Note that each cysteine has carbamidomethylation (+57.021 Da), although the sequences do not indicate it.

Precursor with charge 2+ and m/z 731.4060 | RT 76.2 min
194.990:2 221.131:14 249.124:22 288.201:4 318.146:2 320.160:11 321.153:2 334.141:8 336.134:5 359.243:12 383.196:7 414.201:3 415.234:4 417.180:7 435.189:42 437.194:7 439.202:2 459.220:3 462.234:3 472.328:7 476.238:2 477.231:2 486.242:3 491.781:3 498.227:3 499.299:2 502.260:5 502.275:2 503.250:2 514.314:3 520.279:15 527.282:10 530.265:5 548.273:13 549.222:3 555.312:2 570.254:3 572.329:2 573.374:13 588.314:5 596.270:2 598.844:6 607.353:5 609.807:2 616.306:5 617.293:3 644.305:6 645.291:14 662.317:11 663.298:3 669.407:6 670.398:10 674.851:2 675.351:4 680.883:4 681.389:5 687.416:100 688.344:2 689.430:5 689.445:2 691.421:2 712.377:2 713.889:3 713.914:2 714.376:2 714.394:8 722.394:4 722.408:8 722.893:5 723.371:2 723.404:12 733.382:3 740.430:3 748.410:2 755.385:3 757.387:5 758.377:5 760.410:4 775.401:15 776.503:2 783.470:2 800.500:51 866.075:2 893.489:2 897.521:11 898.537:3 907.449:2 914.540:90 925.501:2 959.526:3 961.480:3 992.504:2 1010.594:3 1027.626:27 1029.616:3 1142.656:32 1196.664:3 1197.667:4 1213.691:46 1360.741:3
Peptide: TFADLNINTLALR
Probability: 99%
Modified residues: none
Chemical formula: C65H108N18O20
Precursor mass error: -0.9 ppm
Matched intensity: 75%
Bonds covered: 11 of 12
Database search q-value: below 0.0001
Observed mass: 1460.797 Da
Stretches of unproven order: L12-R13
Peaks accounted for: 221.131: a2 | 249.124: b2 | 288.201: y2 | 320.160: b3 | 334.141: FAD internal | 359.243: y3 | 414.201: ADLN internal | 417.180: b4-H2O | 435.189: b4 | 472.328: y4 | 514.314: y9 2+ | 520.279: a5 | 530.265: b5-H2O | 548.273: b5 | 573.374: y5 | 607.353: y11 2+ | 644.305: b6-H2O | 645.291: b6-NH3 | 662.317: b6 | 669.407: y6-H2O | 680.883: y12 2+ | 681.389: y12 2+ 13C | 687.416: y6 | 722.408: parent-H2O 2+ | 722.893: parent-NH3 2+ | 757.387: b7-H2O | 758.377: b7-NH3 | 775.401: b7 | 783.470: y7-NH3 | 800.500: y7 | 897.521: y8-NH3 | 914.540: y8 | 1010.594: y9-NH3 | 1027.626: y9 | 1142.656: y10 | 1196.664: y11-NH3 | 1197.667: y11-NH3 13C | 1213.691: y11

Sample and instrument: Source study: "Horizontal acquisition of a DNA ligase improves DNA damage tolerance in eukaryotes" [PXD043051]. In terms of species, the sample is from Adineta vaga. Conditions of this sample: material: whole animal soluble protein extract. Digestion: trypsin. Spectrometer: timsTOF Pro.